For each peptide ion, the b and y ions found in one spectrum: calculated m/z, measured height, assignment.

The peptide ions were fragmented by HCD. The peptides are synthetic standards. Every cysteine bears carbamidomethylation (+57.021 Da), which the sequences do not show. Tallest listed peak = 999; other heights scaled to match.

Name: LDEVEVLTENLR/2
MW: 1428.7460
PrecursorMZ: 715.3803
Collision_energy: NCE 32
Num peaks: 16
175.119 130 y1
229.118 749 b2
288.203 40 y2
358.161 699 b3
402.246 130 y3
457.229 170 b4
531.289 150 y4
586.272 120 b5
632.336 629 y5
685.340 30 b6
745.420 919 y6
844.489 669 y7
973.531 999 y8
1072.600 270 y9
1201.642 120 y10
1316.669 90 y11

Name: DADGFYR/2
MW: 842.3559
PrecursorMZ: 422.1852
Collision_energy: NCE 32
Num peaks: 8
175.119 220 y1
187.071 350 b2
302.098 40 b3
338.182 220 y2
485.251 120 y3
542.272 929 y4
657.299 999 y5
728.336 40 y6

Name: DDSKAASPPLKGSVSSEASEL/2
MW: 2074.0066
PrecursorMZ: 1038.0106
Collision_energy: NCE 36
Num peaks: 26
132.102 64 y1
231.061 410 b2
261.145 77 y2
318.093 269 b3
348.177 115 y3
419.214 51 y4
446.188 256 b4
517.225 999 b5
588.262 743 b6
675.294 743 b7
677.354 38 b14^2
720.870 38 b15^2
764.386 51 b16^2
772.347 128 b8
828.907 64 b17^2
864.426 51 b18^2
907.942 51 b19^2
980.497 38 y20^2
1093.537 179 y11
1110.579 90 b11
1206.621 51 y12
1254.632 51 b13
1303.674 115 y13
1353.701 77 b14
1400.727 461 y14
1487.759 64 y15

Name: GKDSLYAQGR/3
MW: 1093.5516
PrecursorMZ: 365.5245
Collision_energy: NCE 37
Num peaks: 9
175.119 999 y1
186.124 230 b2
232.140 460 y2
301.151 140 b3
360.199 699 y3
388.183 70 b4
431.236 879 y4
501.267 50 b5
594.299 190 y5

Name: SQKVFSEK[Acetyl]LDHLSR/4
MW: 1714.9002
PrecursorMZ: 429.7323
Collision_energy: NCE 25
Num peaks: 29
175.119 30 y1
216.098 170 b2
256.651 110 y4^2
262.151 90 y2
295.668 20 b5^2
304.175 40 y7^3
314.164 70 y5^2
344.193 50 b3
347.189 20 y8^3
370.706 190 y6^2
375.235 140 y3
376.200 100 y9^3
425.223 340 y10^3
443.261 230 b4
455.759 679 y7^2
500.944 739 y12^3
512.294 140 y4
520.280 350 y8^2
543.630 60 y13^3
563.796 999 y9^2
590.330 70 b5
627.321 170 y5
637.330 430 y10^2
677.362 30 b6
686.865 200 y11^2
740.405 140 y6
806.404 20 b7
910.510 40 y7
1126.585 20 y9

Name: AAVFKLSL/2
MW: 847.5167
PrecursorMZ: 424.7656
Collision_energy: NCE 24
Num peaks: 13
132.102 110 y1
143.081 500 b2
219.134 60 y2
242.150 160 b3
332.218 20 y3
353.729 539 y6^2
389.247 80 y7^2
460.313 170 y4
607.381 999 y5
630.397 50 b6
706.450 909 y6
717.429 80 b7
777.487 160 y7

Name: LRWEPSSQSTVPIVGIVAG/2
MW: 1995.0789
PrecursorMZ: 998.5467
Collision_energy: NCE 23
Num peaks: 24
246.145 90 y3
416.250 60 y5
515.319 110 y6
585.314 190 b4
636.323 100 b11^2
684.849 80 b12^2
725.456 450 y8
741.391 140 b13^2
769.399 10 b6
790.925 290 b14^2
819.436 999 b15^2
824.524 20 y9
875.978 909 b16^2
925.512 649 b17^2
961.031 360 b18^2
984.490 70 b8
1071.522 40 b9
1172.569 50 b10
1271.638 999 b11
1411.779 60 y15
1481.775 160 b13
1580.843 150 b14
1637.865 70 b15
1750.949 60 b16

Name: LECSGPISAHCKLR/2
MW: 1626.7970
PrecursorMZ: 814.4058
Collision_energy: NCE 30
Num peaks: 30
175.119 150 y1
243.134 200 b2
288.203 80 y2
403.165 160 b3
416.298 80 y3
436.232 40 y7^2
490.197 40 b4
541.300 240 y9^2
547.218 40 b5
569.811 270 y10^2
576.329 190 y4
613.327 220 y11^2
644.271 30 b6
693.342 999 y12^2
713.388 260 y5
757.355 40 b7
757.864 270 y13^2
784.425 240 y6
844.387 10 b8
871.457 599 y7
984.541 70 y8
1052.483 60 b10
1081.594 460 y9
1138.615 390 y10
1212.514 40 b11
1225.647 360 y11
1340.609 30 b12
1385.678 180 y12
1453.693 40 b13
1514.720 20 y13

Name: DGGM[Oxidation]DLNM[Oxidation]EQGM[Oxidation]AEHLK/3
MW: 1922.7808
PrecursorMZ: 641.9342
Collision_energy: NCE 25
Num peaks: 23
147.113 262 y1
173.056 166 b2
230.077 357 b3
260.197 119 y2
377.113 309 b4
397.256 95 y3
401.200 119 y7^2
465.229 119 y8^2
492.139 190 b5
526.298 71 y4
597.336 190 y5
603.268 166 y10^2
605.224 95 b6
660.290 880 y11^2
716.832 428 y12^2
719.266 71 b7
744.371 95 y6
774.345 999 y13^2
801.392 428 y7
847.863 262 y14^2
876.373 214 y15^2
929.451 119 y8
1058.494 95 y9

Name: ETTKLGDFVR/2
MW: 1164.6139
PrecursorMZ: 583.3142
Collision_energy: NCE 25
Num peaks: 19
175.119 150 y1
231.098 70 b2
274.187 20 y2
332.145 40 b3
417.745 170 y7^2
421.256 340 y3
460.240 90 b4
468.269 400 y8^2
518.793 270 y9^2
536.283 989 y4
573.324 220 b5
593.304 999 y5
630.346 60 b6
706.388 809 y6
745.373 150 b7
834.483 180 y7
892.441 20 b8
935.531 160 y8
991.509 30 b9